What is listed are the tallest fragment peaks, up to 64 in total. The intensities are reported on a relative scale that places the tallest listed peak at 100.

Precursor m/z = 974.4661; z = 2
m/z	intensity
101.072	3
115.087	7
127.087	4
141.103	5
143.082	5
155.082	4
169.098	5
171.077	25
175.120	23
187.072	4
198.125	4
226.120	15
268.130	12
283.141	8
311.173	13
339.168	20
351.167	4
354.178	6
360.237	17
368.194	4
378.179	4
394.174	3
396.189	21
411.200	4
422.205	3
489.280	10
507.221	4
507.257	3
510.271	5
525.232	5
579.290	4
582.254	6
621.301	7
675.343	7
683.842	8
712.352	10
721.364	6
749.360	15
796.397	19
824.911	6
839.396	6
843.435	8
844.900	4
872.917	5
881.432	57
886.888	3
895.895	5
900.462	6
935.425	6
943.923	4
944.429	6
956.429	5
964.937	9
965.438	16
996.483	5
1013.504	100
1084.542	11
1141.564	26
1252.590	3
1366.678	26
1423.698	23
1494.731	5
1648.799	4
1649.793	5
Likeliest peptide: GEP[Oxidation]GPAGPQGAP[Oxidation]GPAGEEGKR, 0.90
Formula: C80H126N26O31
Calculated mass: 1946.9082 Da
Precursor error: +4.8 ppm
Intensity explained: 80%
Bond coverage: 15 of 20
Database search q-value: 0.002
From protein: Collagen alpha-1(II) chain (COL2A1, P02458)
Position in protein: 471-491
Protein's organism: Homo sapiens
Order taken from the database: G1-E2, P8-Q9, P14-A15, G16-E17, G19-K20
Peak annotations:
Q immonium 101.072
internal-GP-CO 127.087
internal-PA-CO 141.103
internal-P[Oxidation]G-CO 143.082
internal-GP 155.082
internal-PA 169.098
internal-P[Oxidation]G 171.077
y1+ 175.120
b2+ 187.072
internal-PQ-CO 198.125
internal-PQ 226.120
internal-P[Oxidation]GP 268.130
internal-GPQ 283.141
internal-P[Oxidation]GPA 339.168
internal-AGPQ 354.178
y3+ 360.237
internal-P[Oxidation]GPAG 396.189
y4+ 489.280
b6-H2O+ 507.221
y10++ 507.257
b6+ 525.232
b7+ 582.254
y6+ 675.343
y14++ 683.842
y15++ 712.352
y17++ 796.397
y18++ 824.911
y8+ 843.435
y19-NH3++ 872.917
y19++ 881.432
y9+ 900.462
b11+ 935.425
y10-NH3+ 996.483
y10+ 1013.504
y11+ 1084.542
y12+ 1141.564
y13-NH3+ 1252.590
y14+ 1366.678
y15+ 1423.698
y16+ 1494.731
y18+ 1648.799
y18+ isotope 1649.793

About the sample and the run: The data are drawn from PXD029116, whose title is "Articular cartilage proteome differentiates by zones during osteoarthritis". Sample from Homo sapiens. Sample details: material: articular cartilage; extract: middle zone. Digestion: trypsin. Instrument | Q Exactive.